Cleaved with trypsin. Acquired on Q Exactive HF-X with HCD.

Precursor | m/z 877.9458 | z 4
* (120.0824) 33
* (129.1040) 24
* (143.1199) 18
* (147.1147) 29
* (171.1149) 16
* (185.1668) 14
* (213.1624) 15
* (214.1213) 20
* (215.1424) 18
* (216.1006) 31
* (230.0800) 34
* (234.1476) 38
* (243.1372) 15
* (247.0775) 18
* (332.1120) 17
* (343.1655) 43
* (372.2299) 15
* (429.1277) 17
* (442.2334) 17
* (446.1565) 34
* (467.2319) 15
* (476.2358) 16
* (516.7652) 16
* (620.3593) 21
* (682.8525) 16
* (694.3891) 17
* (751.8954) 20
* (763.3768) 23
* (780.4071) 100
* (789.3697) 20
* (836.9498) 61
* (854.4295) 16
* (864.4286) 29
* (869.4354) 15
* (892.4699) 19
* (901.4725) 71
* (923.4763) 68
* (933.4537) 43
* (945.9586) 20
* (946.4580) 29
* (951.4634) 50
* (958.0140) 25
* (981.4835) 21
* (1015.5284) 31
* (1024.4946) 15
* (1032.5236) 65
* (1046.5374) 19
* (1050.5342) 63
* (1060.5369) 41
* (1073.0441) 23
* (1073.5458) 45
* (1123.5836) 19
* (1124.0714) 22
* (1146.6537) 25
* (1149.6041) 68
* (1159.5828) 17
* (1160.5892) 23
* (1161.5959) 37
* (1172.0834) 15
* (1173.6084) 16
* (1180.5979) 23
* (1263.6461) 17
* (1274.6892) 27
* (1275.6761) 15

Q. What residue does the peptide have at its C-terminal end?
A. Lysine (K).

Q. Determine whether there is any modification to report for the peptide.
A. None to report.

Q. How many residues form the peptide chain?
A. Residues: 32.

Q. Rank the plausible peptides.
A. AVAQHIDESVVNTDDIELGDLTIHPQAYMVSK [99%]

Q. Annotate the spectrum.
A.
  129.1040 y1-18
  143.1199 a2
  147.1147 y1
  171.1149 b2
  214.1213 internal VN
  215.1424 internal LT
  216.1006 internal NT
  234.1476 y2
  243.1372 internal IE
  332.1120 internal DES
  446.1565 internal NTDD
  467.2319 b9-18^2+
  476.2358 b9^2+
  516.7652 b10-18^2+
  620.3593 b6
  682.8525 b13^2+
  751.8954 y13^2+
  780.4071 y14^2+
  789.3697 b15-17^2+
  836.9498 y15^2+
  854.4295 b16^2+
  864.4286 b8
  892.4699 y16-18^2+
  901.4725 y16^2+
  923.4763 y8
  933.4537 b9-18
  951.4634 b9
  958.0140 y17^2+
  1015.5284 y18^2+
  1032.5236 b10-18
  1050.5342 b10
  1060.5369 y9
  1073.0441 y19^2+
  1073.5458 y19^2+ iso1
  1149.6041 b11
  1159.5828 b22-18^2+
  1172.0834 y21-17^2+
  1180.5979 y21^2+
  1263.6461 b12